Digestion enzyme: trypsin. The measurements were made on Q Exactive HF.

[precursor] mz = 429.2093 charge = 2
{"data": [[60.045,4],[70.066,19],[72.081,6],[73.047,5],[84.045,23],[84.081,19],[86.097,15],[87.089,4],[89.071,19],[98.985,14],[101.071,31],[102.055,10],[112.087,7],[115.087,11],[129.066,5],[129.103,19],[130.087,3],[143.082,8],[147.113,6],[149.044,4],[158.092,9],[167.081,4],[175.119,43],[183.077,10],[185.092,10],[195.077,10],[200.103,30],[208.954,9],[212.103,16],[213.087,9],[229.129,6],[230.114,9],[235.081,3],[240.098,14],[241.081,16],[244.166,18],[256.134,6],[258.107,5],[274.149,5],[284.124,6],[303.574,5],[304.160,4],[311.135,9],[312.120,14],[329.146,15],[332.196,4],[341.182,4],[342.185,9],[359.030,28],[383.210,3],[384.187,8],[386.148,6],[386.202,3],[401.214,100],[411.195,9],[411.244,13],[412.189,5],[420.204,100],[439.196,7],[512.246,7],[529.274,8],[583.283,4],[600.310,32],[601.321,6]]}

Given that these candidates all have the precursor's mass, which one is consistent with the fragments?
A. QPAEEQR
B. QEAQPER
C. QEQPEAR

B, that is, QEAQPER. How many b and y ions does each candidate match? 1 for A, 7 for B and 3 for C.

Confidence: very strong
Ion assignments:
70.066	immonium P
84.045	immonium E-H2O
101.071	a1
102.055	immonium E
112.087	immonium R-NH3
158.092	y1-NH3
175.119	y1
200.103	int. AQ
230.114	a2
240.098	b2-H2O
241.081	b2-NH3
256.134	y4-H2O^2+
258.107	b2
304.160	y2
311.135	b3-H2O
312.120	b3-NH3
329.146	b3
384.187	y3-NH3
401.214	y3
420.204	p-H2O^2+
439.196	b4-H2O
512.246	y4-NH3
529.274	y4
583.283	y5-NH3
600.310	y5